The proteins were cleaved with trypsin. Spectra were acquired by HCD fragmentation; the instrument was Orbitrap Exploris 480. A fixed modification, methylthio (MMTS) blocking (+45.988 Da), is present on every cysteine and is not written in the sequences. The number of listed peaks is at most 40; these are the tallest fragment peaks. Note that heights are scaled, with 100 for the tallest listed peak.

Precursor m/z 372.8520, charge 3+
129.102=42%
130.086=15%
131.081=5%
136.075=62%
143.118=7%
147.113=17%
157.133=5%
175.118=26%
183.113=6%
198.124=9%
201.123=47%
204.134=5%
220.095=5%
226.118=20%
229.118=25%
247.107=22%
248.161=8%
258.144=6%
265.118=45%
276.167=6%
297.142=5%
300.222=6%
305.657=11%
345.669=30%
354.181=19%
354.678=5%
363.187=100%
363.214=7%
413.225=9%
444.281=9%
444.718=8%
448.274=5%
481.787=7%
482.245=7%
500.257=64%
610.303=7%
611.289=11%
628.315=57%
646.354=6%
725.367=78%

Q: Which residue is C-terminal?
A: Arginine (R).

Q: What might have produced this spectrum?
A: VEYPQSHTR (prob. 99%)

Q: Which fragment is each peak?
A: 136.075 -> Y immonium, 175.118 -> y1, 198.124 -> internal PQ-CO, 201.123 -> a2, 226.118 -> internal PQ, 229.118 -> b2, 276.167 -> y2, 305.657 -> y5-H2O 2+, 354.181 -> y6-H2O 2+, 354.678 -> y6-NH3 2+, 363.187 -> y6 2+, 413.225 -> y3, 444.718 -> y7 2+, 482.245 -> y4-H2O, 500.257 -> y4, 610.303 -> y5-H2O, 611.289 -> y5-NH3, 628.315 -> y5, 725.367 -> y6

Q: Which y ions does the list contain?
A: y1, y2, y3, y4, y5, y6 and y7.

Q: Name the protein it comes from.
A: Protein kinase domain-containing protein (AXG93_2255s1090, A0A176W739), residues 583 to 591.

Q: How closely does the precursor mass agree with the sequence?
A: Error in ppm: -1.6 (calculated m/z 372.8526).

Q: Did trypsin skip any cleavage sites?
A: No missed sites.